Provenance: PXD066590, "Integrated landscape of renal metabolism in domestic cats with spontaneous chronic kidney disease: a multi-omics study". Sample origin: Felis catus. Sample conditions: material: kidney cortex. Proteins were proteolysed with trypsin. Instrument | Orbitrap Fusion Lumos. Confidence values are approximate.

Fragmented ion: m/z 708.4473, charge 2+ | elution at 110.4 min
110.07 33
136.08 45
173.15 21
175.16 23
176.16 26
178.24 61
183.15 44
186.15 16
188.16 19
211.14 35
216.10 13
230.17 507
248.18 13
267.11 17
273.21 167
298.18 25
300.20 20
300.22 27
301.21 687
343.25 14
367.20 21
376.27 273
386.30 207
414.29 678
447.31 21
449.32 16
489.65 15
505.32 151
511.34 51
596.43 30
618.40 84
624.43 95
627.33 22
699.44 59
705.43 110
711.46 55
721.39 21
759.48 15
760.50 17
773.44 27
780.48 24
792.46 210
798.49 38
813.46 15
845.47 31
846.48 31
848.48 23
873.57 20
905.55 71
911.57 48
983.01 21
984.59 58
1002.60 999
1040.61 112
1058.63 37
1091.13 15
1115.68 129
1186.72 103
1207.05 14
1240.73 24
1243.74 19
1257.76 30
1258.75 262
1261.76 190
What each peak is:
- 376.27: y1
- 505.32: y2
- 618.40: y3
- 705.43: y4
- 792.46: y5
- 905.55: y6
- 1002.60: y7
- 1115.68: y8
- 301.21: b1
- 414.29: b2
- 511.34: b3
- 624.43: b4
- 711.46: b5
- 798.49: b6
- 911.57: b7
- 1040.61: b8
- 984.59: y7-H2O
- 780.48: b6-H2O
- 273.21: a1
- 386.30: a2
- 596.43: a4
- 699.44: precursor-H2O^2+
- 183.15: LP-CO internal
- 211.14: LP internal
- 298.18: PLS internal
- 627.33: PLSSLE internal
- 230.17: intact tag
Putative IDs:
- [+229.1629]-ALPLSSLEK[+229.1629] (near certain, 99%)
Mods: a TMT 6/10/11-plex tag on the N-terminus and a TMT 6/10/11-plex tag on K9; Calculated mass: 1414.8801 Da; Precursor mass error: -0.0 ppm; Cleavages seen: 8 of 8; Specificity: one end was not made by the enzyme; Residues whose order the peaks leave open: none